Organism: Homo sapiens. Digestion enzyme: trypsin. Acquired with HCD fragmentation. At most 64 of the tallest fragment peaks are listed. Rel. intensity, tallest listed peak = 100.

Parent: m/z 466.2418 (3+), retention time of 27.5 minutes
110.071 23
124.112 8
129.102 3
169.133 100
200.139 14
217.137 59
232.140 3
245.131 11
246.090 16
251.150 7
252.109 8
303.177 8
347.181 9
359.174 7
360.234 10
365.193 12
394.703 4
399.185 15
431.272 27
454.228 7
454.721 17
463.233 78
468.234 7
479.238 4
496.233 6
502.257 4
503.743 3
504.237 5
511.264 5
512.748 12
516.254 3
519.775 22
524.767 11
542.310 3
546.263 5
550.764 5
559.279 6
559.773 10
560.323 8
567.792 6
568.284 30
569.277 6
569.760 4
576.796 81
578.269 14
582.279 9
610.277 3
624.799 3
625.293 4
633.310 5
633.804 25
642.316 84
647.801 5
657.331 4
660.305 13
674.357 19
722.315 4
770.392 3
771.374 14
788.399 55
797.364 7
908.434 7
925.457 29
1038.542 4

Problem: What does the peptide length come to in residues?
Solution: The peptide is 12 residues long.

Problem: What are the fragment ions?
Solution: [(110.071, "imm H"), (129.102, "y1-H2O"), (217.137, "a2"), (245.131, "b2"), (246.090, "internal-MN"), (251.150, "internal-LH"), (252.109, "internal-HN"), (359.174, "b3"), (360.234, "y3"), (365.193, "internal-NLH"), (394.703, "y7++"), (431.272, "y4"), (454.228, "y8-H2O++"), (454.721, "y8-NH3++"), (463.233, "y8++"), (479.238, "internal-NLHN"), (496.233, "internal-MNLH"), (511.264, "y9-NH3++"), (519.775, "y9++"), (567.792, "y10-H2O++"), (568.284, "y10-NH3++"), (576.796, "y10++"), (633.310, "y11-H2O++"), (633.804, "y11-NH3++"), (642.316, "y11++"), (657.331, "y6-NH3"), (674.357, "y6"), (770.392, "y7-H2O"), (771.374, "y7-NH3"), (788.399, "y7"), (908.434, "y8-NH3"), (925.457, "y8"), (1038.542, "y9")]

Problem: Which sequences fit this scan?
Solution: LMNLHNNEAGRK
Match confidence: 99%

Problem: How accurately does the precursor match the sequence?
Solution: Calc. m/z 466.2420, error -0.4 ppm.

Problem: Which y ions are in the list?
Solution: y3, y4, y6, y7, y8, y9, y10 and y11.